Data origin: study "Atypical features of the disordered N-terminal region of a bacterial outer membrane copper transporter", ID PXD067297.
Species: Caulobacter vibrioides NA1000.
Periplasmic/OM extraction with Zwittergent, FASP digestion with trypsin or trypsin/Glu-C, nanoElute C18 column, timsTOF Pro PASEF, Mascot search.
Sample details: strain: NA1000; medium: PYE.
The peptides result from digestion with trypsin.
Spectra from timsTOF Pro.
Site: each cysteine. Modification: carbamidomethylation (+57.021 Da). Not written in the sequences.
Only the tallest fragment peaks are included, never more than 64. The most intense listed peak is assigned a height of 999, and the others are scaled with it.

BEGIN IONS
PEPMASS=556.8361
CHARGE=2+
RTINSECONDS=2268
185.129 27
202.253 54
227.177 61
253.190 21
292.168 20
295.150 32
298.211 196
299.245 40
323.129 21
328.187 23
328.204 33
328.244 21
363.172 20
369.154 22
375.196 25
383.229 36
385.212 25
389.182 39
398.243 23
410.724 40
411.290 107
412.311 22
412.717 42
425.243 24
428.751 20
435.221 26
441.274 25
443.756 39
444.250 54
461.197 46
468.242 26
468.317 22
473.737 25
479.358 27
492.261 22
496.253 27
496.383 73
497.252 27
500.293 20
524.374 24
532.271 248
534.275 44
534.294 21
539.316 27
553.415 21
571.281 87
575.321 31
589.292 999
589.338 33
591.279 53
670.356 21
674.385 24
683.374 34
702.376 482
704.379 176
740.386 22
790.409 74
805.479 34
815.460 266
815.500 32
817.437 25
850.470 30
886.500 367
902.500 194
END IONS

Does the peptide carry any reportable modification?
None to report.

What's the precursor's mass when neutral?
1111.658 Da [(m/z − 1.00728) × 2].

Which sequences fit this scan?
LLALLGPSGSGK (almost certain, 99%)

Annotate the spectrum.
435.221 is y(5), 532.271 is y(6), 589.292 is y(7), 295.150 is y(7)++, 702.376 is y(8), 815.460 is y(9), 886.500 is y(10), 443.756 is y(10)++, 500.293 is y(11)++, 227.177 is b(2), 298.211 is b(3), 411.290 is b(4), 524.374 is b(5), 571.281 is y(7)-H2O, 496.383 is a(5), 185.129 is int(LA)

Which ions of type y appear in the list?
y5, y6, y7, y8, y9, y10 and y11.

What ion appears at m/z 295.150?
Ion: y(7)++. m/z: 295.150. Corresponds to the last 7 residues (GPSGSGK), charge 2+.

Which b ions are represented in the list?
b2, b3, b4 and b5.

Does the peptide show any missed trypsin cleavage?
There are none.